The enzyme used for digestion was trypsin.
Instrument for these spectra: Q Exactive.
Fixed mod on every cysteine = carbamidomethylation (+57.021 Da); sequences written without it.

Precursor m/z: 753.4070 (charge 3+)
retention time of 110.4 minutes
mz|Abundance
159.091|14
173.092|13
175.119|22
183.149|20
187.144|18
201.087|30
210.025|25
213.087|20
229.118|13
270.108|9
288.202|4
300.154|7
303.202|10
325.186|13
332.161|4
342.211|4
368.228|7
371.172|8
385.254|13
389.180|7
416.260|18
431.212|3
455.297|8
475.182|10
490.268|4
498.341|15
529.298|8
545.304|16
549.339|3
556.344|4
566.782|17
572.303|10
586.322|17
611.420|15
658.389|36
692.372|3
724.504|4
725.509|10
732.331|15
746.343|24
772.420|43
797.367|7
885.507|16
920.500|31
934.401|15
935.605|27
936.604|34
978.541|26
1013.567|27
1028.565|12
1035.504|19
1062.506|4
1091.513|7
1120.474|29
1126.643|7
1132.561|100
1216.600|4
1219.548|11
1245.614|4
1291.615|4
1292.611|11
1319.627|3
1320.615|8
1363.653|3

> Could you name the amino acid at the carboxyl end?
R, that is, arginine.

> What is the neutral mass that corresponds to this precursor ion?
2257.199 Da, from (m/z − 1.00728) × 3.

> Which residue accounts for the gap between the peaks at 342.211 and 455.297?
The distance between the peaks is 113.086, which fits the residue mass of leucine or isoleucine (L/I), 113.084.

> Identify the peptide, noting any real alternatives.
KNVITTDIQIPDFDLEAGIR (99%)

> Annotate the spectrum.
- internal EA-CO, 173.092
- y1, 175.119
- internal EA, 201.087
- internal PD, 213.087
- internal DI, 229.118
- y2, 288.202
- b3-NH3, 325.186
- b3, 342.211
- y4, 416.260
- internal ITTD, 431.212
- b4, 455.297
- internal PDFD, 475.182
- y5, 545.304
- b5, 556.344
- y10²⁺, 566.782
- y6, 658.389
- b7, 772.420
- b8, 885.507
- b9, 1013.567
- y9, 1035.504
- b10, 1126.643
- y10, 1132.561

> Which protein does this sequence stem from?
Apolipoprotein B-100 (LOC123723740, A0A1S3M8S7), residues 1034 to 1053 (other genes whose proteins hold it: 1).